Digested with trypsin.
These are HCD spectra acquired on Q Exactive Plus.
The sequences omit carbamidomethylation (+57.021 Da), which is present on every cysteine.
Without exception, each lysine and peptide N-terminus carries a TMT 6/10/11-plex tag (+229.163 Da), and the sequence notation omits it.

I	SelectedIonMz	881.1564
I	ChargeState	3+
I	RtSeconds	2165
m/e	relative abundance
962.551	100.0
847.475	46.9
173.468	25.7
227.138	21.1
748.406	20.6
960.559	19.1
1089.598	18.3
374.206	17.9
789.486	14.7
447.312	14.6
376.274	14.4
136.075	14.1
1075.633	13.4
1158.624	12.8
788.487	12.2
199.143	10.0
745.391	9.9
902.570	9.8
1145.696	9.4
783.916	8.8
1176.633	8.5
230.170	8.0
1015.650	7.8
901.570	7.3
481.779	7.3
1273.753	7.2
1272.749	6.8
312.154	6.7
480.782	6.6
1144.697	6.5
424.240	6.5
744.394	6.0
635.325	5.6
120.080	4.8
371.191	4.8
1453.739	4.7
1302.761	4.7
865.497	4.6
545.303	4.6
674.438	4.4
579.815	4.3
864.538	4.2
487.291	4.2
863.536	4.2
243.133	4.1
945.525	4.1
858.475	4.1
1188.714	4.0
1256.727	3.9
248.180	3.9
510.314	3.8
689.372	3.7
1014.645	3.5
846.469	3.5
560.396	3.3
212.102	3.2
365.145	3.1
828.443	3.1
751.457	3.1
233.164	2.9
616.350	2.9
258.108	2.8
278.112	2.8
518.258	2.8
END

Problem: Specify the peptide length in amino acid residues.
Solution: Peptide length = 20 residues.

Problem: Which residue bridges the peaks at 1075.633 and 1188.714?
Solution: The match is leucine or isoleucine (L/I): gap 113.081, residue mass 113.084.

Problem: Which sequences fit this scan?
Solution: FEELVLESYNLIPNLQHVVR, probability 99%

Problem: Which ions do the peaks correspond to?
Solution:
- y4, 510.314
- y6, 751.457
- y7, 865.497
- y8, 962.551
- y8^2, 481.779
- y9, 1075.633
- y10, 1188.714
- y11, 1302.761
- b3, 635.325
- b4, 748.406
- b5, 847.475
- b6, 960.559
- b7, 1089.598
- b8, 1176.633
- b10, 1453.739
- y8-17, 945.525
- b8-18, 1158.624
- internal-VV, 199.143
- internal-PN, 212.102
- internal-EL, 243.133
- internal-YN, 278.112
- internal-SYN, 365.145
- internal-PNLQHV, 689.372
- immonium F, 120.080
- immonium Y, 136.075
- tag ion, 230.170

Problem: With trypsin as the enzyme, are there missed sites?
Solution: No missed sites.

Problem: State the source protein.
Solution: Conserved oligomeric Golgi complex subunit 3 (CTHT_0016260, G0S277, Chaetomium thermophilum), residues 303 to 322.

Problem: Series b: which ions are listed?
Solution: b3, b4, b5, b6, b7, b8 and b10.

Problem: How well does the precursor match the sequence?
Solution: The calculated m/z is 881.1566, so the error is -0.2 ppm.